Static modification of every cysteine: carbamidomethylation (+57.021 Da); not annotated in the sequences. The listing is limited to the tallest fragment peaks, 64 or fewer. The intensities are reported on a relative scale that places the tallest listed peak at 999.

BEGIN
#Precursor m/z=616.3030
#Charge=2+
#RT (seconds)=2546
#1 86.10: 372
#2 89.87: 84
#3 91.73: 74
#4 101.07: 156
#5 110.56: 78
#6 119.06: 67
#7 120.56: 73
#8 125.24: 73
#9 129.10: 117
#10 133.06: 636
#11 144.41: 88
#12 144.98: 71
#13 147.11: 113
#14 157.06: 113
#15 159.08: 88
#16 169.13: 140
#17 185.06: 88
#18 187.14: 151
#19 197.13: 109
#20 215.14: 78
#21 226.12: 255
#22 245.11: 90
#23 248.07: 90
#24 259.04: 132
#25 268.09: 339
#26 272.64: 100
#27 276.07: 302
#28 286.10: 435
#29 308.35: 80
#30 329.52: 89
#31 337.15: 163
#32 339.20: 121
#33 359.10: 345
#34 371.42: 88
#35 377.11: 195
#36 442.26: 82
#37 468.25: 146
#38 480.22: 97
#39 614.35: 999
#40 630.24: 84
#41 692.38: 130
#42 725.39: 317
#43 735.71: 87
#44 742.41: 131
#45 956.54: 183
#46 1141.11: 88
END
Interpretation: DCTIQPQLEK (secure)
Monoisotopic mass: 1230.5914 Da
Error: +0.0 ppm
Matched intensity: 45%
Cleavages seen: 5 of 9
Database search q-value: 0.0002
Protein: Si:ch211-153b23.5 (si:ch211-153b23.5, A0A671W9C1)
Protein positions: 111-120
Organism: Sparus aurata
Order not shown by the fragments: D1-C2, P6-E9
Assignments: 614.35 [y5], 86.10 [imm. L/I], 359.10 [b3-18], 725.39 [y6-17], 276.07 [b2], 377.11 [b3], 956.54 [y8], 101.07 [imm. Q], 468.25 [internal-PQLE], 742.41 [y6], 339.20 [internal-IQP], 129.10 [y1-18], 147.11 [y1], 248.07 [a2]

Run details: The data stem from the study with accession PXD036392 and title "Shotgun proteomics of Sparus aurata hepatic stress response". This one is from Sparus aurata. Sample details: material: liver; trial: net handling; time: 45 days. Digestion of the proteins employed trypsin. Note that the instrument was Q Exactive.